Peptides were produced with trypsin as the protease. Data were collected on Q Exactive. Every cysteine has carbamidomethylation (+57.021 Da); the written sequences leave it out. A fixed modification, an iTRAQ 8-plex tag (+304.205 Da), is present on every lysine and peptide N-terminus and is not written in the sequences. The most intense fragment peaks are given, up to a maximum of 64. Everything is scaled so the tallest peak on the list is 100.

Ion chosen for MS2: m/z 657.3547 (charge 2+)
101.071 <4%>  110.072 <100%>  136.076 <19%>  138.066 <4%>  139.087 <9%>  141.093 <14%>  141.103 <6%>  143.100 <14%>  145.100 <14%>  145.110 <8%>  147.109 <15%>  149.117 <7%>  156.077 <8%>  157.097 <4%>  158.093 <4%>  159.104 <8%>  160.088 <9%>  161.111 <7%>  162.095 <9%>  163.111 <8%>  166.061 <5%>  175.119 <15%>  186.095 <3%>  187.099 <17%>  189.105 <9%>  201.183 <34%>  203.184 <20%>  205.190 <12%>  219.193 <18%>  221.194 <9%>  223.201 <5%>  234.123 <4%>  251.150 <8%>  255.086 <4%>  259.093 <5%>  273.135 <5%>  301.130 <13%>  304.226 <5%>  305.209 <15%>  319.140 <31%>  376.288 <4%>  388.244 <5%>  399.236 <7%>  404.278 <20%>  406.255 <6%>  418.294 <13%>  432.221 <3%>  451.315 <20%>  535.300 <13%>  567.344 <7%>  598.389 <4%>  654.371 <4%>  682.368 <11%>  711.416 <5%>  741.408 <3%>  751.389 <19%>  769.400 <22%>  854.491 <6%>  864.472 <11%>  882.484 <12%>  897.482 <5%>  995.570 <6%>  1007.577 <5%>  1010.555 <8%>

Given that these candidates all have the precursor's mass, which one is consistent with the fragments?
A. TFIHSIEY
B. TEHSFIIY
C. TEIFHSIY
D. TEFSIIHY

D (TEFSIIHY).

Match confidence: 0.99
Interpreted peaks:
110.072 imm(H)
136.076 imm(Y)
301.130 y2-H2O
305.209 whole tag
319.140 y2
406.255 b1
432.221 y3
535.300 b2
654.371 a3
682.368 b3
741.408 a4
751.389 b4-H2O
769.400 b4
854.491 a5
864.472 b5-H2O
882.484 b5
995.570 b6